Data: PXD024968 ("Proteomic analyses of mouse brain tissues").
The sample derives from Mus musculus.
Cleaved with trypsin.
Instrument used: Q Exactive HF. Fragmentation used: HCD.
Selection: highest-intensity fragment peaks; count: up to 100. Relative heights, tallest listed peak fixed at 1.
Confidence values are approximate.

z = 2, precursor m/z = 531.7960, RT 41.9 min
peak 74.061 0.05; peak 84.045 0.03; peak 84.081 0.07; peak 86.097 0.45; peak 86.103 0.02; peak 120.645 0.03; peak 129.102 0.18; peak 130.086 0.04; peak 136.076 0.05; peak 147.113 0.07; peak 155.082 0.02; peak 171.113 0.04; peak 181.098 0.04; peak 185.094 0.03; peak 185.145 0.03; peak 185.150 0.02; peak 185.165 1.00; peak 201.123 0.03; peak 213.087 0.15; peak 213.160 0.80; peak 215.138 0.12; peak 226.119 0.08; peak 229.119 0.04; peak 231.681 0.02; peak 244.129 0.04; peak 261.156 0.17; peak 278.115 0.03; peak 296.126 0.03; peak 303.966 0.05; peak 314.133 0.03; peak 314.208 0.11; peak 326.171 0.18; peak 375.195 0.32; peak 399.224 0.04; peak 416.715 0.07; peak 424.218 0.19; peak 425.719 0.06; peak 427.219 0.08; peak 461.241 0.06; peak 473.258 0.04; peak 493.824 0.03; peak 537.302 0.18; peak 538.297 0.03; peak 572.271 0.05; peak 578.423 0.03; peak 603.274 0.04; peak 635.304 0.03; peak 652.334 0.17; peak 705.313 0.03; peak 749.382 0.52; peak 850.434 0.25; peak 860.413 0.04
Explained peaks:
- 147.113: y1 +K
- 261.156: y2 +N
- 424.218: y3 +Y
- 537.302: y4 +L
- 652.334: y5 +D
- 749.382: y6 +P
- 375.195: y6++
- 850.434: y7 +T
- 425.719: y7++
- 213.160: b2 +VL
- 314.208: b3 +T
- 129.102: y1-H2O
- 130.086: y1-NH3
- 244.129: y2-NH3
- 635.304: y5-NH3
- 416.715: y7-H2O++
- 473.258: y8-H2O++
- 185.165: a2
- 201.123: DL-CO internal
- 213.087: PD internal
- 215.138: LT internal
- 229.119: DL internal
- 278.115: YN internal
- 296.126: TPD-H2O internal
- 314.133: TPD internal
- 326.171: PDL internal
- 427.219: LTPD internal
- 603.274: PDLYN internal
- 74.061: immonium T
- 84.081: immonium K-NH3
- 86.097: immonium L/I
- 136.076: immonium Y
Call: VLTPDLYNK
Estimated probability: 99%
Mods: none
Theoretical neutral mass: 1061.5757 Da
Bonds covered: 7 of 8
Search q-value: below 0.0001
Source protein: Creatine kinase M-type (Ckm, P07310)
Species: Mus musculus